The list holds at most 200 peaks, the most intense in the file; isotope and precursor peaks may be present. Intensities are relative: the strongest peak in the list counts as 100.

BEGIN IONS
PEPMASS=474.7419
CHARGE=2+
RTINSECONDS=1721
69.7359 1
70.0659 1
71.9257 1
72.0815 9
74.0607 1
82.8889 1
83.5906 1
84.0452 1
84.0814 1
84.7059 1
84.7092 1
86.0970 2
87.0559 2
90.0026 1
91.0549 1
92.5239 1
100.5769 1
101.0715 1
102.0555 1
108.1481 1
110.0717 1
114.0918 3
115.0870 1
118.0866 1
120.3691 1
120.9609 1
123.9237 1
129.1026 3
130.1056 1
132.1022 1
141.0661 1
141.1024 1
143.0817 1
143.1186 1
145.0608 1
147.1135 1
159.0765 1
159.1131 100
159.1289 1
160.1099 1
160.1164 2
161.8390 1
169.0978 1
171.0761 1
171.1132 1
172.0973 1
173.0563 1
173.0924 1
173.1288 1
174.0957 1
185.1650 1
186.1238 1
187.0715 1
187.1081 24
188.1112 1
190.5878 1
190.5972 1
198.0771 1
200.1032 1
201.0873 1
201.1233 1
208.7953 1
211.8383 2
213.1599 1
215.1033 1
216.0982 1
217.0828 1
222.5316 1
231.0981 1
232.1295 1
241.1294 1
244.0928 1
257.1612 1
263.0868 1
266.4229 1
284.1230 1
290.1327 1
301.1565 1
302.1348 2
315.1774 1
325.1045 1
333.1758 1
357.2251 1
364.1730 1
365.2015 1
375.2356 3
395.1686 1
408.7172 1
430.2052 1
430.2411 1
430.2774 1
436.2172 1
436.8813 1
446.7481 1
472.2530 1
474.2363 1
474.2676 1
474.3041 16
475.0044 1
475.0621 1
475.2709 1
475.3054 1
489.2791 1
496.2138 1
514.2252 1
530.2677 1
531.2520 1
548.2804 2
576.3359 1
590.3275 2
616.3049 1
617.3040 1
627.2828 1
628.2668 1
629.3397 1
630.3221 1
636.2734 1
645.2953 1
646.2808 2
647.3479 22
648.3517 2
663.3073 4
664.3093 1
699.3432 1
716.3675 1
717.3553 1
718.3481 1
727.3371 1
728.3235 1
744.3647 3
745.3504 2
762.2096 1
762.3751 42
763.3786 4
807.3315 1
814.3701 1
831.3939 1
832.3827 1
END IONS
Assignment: SVDGTRTNV
How sure: 0.99
Monoisotopic mass: 947.4672 Da | Explained intensity: 75% | Organism: Homo sapiens | Measured neutral mass: 947.469 Da | Residues the ladder does not order: S1-V2
What each peak is: 72.0815 imm. V, 74.0607 imm. T, 87.0559 imm. N, 118.0866 y1+, 141.0661 internal GT-H2O, 145.0608 internal DG-CO, 159.0765 internal GT, 159.1131 a2+, 160.1164 a2+ 13C, 169.0978 b2-H2O+, 173.0563 internal DG, 187.1081 b2+, 188.1112 b2+ 13C, 215.1033 y2-NH3+, 216.0982 internal TN, 232.1295 y2+, 284.1230 b3-H2O+, 302.1348 b3+, 315.1774 internal GTR, 333.1758 y3+, 430.2052 internal DGTR, 472.2530 y4-NH3+, 489.2791 y4+, 590.3275 y5+, 616.3049 b6+, 617.3040 b6+ 13C, 629.3397 y6-H2O+, 630.3221 y6-NH3+, 647.3479 y6+, 648.3517 y6+ 13C, 699.3432 b7-H2O+, 717.3553 b7+, 744.3647 y7-H2O+, 745.3504 y7-NH3+, 762.3751 y7+, 763.3786 y7+ 13C, 814.3701 b8-NH3+, 831.3939 b8+

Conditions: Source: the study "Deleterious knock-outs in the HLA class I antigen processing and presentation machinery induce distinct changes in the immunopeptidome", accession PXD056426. Origin (species): Homo sapiens. HLA-I complexes immunoprecipitated with cross-linked W6/32 antibody from 10^8 cells, C18 desalting, iRT spike-in; Easy-nLC 1200 with 450 mm C18 column, 120 min gradient, Q Exactive HF-X, DDA Top20 and DIA. Sample details: strain: HAP1; material: cultured cells; extract: HLA class I immunopeptides (W6/32 immunoprecipitation). No protease digestion was performed before the peptides were measured. Fragmentation = HCD.